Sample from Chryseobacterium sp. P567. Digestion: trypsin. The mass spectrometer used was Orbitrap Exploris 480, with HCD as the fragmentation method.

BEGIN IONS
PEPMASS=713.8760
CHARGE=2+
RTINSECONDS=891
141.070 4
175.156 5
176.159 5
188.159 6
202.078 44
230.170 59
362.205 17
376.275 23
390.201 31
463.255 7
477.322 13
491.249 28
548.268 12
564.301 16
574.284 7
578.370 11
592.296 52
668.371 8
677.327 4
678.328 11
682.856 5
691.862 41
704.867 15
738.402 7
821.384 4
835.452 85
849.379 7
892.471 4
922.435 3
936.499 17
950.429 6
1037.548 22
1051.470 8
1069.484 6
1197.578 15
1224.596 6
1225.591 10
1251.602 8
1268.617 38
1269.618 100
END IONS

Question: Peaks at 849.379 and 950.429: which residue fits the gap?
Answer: Subtraction gives 101.050, which matches the residue mass of threonine (T) (101.048).

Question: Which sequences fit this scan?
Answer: [TMT6plex]-C[Carbamidomethyl]TTPC[Carbamidomethyl]TTK[TMT6plex]
Posterior probability: 0.99
Other contenders: none found

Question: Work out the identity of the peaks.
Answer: 835.452 y(5); 230.170 whole tag; 592.296 b(3); 390.201 b(1); 491.249 b(2); 376.275 y(1); 1037.548 y(7); 936.499 y(6); 362.205 a(1); 564.301 a(3); 704.867 prec-H2O²⁺; 477.322 y(2); 578.370 y(3); 1051.470 b(7); 849.379 b(5); 574.284 b(3)-H2O; 463.255 a(2); 738.402 y(4); 950.429 b(6); 821.384 a(5); 922.435 a(6)

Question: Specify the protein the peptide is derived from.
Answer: PEGA domain-containing protein (EU348_07180, A0A411DL39, Chryseobacterium indologenes), residues 50 to 57.